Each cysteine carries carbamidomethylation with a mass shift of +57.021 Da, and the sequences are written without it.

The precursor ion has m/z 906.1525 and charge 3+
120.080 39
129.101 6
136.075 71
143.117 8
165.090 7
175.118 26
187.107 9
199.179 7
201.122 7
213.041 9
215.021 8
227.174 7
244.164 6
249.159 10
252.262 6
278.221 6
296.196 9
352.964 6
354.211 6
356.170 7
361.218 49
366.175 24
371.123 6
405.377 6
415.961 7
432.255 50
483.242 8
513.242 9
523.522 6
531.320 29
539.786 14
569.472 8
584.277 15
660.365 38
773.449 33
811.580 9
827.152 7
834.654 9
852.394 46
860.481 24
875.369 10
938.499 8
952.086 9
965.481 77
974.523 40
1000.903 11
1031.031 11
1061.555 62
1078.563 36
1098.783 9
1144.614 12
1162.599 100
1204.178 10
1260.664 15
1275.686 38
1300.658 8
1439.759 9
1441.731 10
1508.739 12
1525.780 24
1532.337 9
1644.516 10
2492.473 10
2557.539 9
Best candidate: DLHFAPNGILLSYITSNSLEVASVR
Confidence in the match: high, 99%
Precursor error: +4.6 ppm
Bonds covered: 18 of 24
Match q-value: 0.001
Precursor neutral mass: 2715.436 Da
Specificity: one end was not made by the enzyme
Order taken from the database: D1-H3, P6-G8, S12-Y13, S23-V24
Fragment annotation:
imm. F 120.080
imm. Y 136.075
y1 175.118
internal SV 187.107
internal IL-CO 199.179
a2 201.122
internal IL 227.174
internal HFA 356.170
y3 361.218
b3 366.175
y4 432.255
b9++ 483.242
b4 513.242
y5 531.320
b10++ 539.786
b5 584.277
y6 660.365
y7 773.449
b8 852.394
y8 860.481
b9 965.481
y9 974.523
y10 1061.555
b10 1078.563
y11 1162.599
b12-H2O 1260.664
y12 1275.686
b13 1441.731
y14 1525.780

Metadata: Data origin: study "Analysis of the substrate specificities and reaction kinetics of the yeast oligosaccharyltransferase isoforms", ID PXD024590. The biological source of the sample is Saccharomyces cerevisiae. The sample: strain: BY4742 derivative; material: purified oligosaccharyltransferase complex; genotype: OST3 complex only (ost6 deletion, OST3 overexpression, OST4-1D4 tag); extract: tryptic peptides, EndoH deglycosylated. Proteins were cut into peptides with trypsin. Which instrument and fragmentation? Q Exactive and HCD.